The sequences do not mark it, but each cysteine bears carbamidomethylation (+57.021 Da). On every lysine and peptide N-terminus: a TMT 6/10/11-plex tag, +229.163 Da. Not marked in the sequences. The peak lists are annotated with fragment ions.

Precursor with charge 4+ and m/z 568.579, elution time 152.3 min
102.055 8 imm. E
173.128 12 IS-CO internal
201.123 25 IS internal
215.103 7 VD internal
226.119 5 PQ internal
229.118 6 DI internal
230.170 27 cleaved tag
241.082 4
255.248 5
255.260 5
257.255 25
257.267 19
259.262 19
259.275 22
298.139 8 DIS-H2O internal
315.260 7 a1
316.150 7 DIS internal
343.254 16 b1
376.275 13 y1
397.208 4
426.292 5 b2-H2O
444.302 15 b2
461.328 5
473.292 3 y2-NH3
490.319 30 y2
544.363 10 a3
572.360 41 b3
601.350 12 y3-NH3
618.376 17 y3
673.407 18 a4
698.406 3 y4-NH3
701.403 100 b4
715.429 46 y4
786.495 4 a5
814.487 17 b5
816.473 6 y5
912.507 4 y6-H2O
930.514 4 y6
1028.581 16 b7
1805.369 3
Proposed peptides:
1) ITQEIVDISLNTPQNK - 99%
Bond coverage: 12 of 15; From protein: Uncharacterized protein (MGAL_10B092382B, A0A8B6HP92); Location: 1064-1079; Organism: Mytilus galloprovincialis; Neutral mass: 2270.287 Da

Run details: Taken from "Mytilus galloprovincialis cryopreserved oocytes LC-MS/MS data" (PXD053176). Taxonomy: Mytilus galloprovincialis. Recorded for this sample: material: oocytes; multiplexed conditions: seawater control, DMSO 1.5 M, ethylene glycol 1.5 M, each cryoprotectant with flash freezing or monitored slow freezing; fraction: 5. Proteins were digested with trypsin. Tandem mass spectra were obtained on LTQ Orbitrap Elite.